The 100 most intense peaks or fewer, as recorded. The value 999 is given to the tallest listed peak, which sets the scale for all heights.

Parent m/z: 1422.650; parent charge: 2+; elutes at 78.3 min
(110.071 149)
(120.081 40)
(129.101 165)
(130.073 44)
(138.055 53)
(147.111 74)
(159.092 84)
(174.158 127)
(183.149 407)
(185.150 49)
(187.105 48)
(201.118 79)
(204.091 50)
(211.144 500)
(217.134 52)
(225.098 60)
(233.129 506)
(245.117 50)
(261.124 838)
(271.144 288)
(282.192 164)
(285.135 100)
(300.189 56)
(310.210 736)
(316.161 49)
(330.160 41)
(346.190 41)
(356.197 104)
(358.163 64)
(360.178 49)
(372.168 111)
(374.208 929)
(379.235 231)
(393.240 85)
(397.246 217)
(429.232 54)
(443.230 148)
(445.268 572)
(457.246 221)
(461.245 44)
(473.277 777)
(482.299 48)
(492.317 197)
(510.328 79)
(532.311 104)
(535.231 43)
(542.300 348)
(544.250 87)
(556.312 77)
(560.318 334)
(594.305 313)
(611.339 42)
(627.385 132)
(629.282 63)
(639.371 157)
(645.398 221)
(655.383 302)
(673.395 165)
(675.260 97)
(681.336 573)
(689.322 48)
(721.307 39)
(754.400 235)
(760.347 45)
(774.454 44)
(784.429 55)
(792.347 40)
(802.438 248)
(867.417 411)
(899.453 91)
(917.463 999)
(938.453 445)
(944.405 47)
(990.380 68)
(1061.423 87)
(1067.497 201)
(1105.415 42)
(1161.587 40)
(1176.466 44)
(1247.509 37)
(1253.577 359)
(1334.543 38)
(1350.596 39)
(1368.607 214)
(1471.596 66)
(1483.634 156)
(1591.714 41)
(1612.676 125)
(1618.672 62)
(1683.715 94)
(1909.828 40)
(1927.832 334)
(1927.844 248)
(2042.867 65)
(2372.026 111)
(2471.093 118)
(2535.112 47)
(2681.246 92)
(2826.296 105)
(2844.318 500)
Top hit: YPIVSIEDPFAEDDWEAWSHFYK (0.99)
Modified residues: none | Intensity explained: 67% | Cleavages seen: 20 of 22 | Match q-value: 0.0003 | Order not shown by the fragments: S5-I6, P9-F10
Fragment ions: y1 +K = 147.111 | y3 +FY = 457.246 | y4 +H = 594.305 | y5 +S = 681.336 | y6 +W = 867.417 | y7 +A = 938.453 | y8 +E = 1067.497 | y9 +W = 1253.577 | y10 +D = 1368.607 | y11 +D = 1483.634 | y12 +E = 1612.676 | y13 +A = 1683.715 | y15 +PF = 1927.832 | y16 +D = 2042.867 | y19 +SIE = 2372.026 | y20 +V = 2471.093 | y22 +PI = 2681.246 | b2 +YP = 261.124 | b3 +I = 374.208 | b4 +V = 473.277 | b6 +SI = 673.395 | b7 +E = 802.438 | b8 +D = 917.463 | b10 +PF = 1161.587 | b14 = 1591.714 | b21 = 2535.112 | y1-H2O = 129.101 | y10-H2O = 1350.596 | y15-H2O = 1909.828 | b3-H2O = 356.197 | b5-H2O = 542.300 | b6-H2O = 655.383 | b7-H2O = 784.429 | b8-H2O = 899.453 | a2 = 233.129 | a6 = 645.398 | internal PI-CO = 183.149 | internal PI = 211.144 | internal SH = 225.098 | internal HF = 285.135 | internal IED = 358.163 | internal SHF = 372.168 | internal PIVS = 397.246 | internal PIVSI = 510.328 | internal SHFY = 535.231 | internal PIVSIE = 639.371 | internal PFAEDD = 675.260 | imm H = 110.071 | imm F = 120.081 | imm W = 159.092

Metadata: Proteolysis was carried out with trypsin.